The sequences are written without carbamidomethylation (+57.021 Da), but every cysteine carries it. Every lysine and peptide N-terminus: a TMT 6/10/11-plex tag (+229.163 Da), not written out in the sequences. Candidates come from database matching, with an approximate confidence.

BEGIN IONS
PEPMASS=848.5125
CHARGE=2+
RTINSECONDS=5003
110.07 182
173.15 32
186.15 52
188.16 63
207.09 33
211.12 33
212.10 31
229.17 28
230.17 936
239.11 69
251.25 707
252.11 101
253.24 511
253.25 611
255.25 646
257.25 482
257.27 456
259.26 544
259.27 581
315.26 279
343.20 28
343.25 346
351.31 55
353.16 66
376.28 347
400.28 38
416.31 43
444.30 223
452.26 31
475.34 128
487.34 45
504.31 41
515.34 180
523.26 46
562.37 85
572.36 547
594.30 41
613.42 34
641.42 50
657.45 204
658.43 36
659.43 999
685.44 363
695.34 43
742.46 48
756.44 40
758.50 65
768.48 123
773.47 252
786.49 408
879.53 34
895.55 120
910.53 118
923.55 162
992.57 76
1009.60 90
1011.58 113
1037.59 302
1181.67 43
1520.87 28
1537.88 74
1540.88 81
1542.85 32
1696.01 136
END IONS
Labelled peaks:
m/z 110.07: immonium H
m/z 211.12: int TH-CO
m/z 212.10: int NP
m/z 230.17: whole tag
m/z 239.11: int TH
m/z 252.11: int HN
m/z 315.26: a1+
m/z 343.20: int TAGI
m/z 343.25: b1+
m/z 353.16: int THN
m/z 376.28: y1+
m/z 416.31: a2+
m/z 444.30: b2+
m/z 475.34: y2+
m/z 487.34: a3+
m/z 515.34: b3+
m/z 562.37: y3+
m/z 572.36: b4+
m/z 641.42: y4-H2O+
m/z 657.45: a5+
m/z 659.43: y4+
m/z 685.44: b5+
m/z 756.44: y5-NH3+
m/z 758.50: a6+
m/z 768.48: b6-H2O+
m/z 773.47: y5+
m/z 786.49: b6+
m/z 895.55: a7+
m/z 910.53: y6+
m/z 923.55: b7+
m/z 1009.60: a8+
m/z 1011.58: y7+
m/z 1037.59: b8+
m/z 1696.01: parent+
Possible sequences:
- LTAGITHNPSVK	0.99
Modified residues: only the fixed ones; Theoretical neutral mass: 1695.0085 Da; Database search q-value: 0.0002; Protein's organism: Mytilus galloprovincialis; Measured neutral mass: 1695.010 Da

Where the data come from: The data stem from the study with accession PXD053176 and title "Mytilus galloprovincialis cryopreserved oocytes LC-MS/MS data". The sample analysed here came from Mytilus galloprovincialis. Conditions of this sample: material: oocytes; multiplexed conditions: seawater control, DMSO 1.5 M, ethylene glycol 1.5 M, each cryoprotectant with flash freezing or monitored slow freezing; fraction: 7. Digestion enzyme: trypsin. Which instrument? LTQ Orbitrap Elite.